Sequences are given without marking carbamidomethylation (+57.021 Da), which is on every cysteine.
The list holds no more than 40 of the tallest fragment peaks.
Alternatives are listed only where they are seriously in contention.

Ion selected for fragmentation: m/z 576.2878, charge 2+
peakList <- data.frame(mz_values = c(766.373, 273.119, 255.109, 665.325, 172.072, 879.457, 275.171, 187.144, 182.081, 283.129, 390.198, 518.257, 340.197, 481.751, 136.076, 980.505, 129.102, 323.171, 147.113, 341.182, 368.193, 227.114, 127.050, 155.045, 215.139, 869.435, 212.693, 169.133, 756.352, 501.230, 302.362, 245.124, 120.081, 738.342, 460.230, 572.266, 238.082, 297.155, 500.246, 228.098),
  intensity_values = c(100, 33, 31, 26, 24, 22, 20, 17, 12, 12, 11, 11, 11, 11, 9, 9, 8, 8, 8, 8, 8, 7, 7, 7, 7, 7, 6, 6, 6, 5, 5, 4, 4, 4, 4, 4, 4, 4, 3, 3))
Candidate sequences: {"GNTITFQDGAK": "confident, 99%"}
Formula: C49H78N14O18
Calculated mass: 1150.5619 Da
Protein match: Outer-membrane lipoprotein LolB (lpg0547, Q5ZY27)
Taxon: Legionella pneumophila
Neutral mass: 1150.561 Da
Fragment assignments: 120.081 [F immonium] | 129.102 [y1-H2O] | 147.113 [y1] | 155.045 [b2-NH3] | 172.072 [b2] | 187.144 [TI-CO internal] | 215.139 [TI internal] | 245.124 [a3] | 255.109 [b3-H2O] | 273.119 [b3] | 275.171 [y3] | 368.193 [b4-H2O] | 390.198 [y4] | 481.751 [y9-H2O^2] | 500.246 [y5-H2O] | 501.230 [y5-NH3] | 518.257 [y5] | 665.325 [y6] | 766.373 [y7] | 879.457 [y8] | 980.505 [y9]

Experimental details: Sample source (organism): Legionella pneumophila. The peptides result from digestion with trypsin. Spectra were recorded on Q Exactive using HCD fragmentation.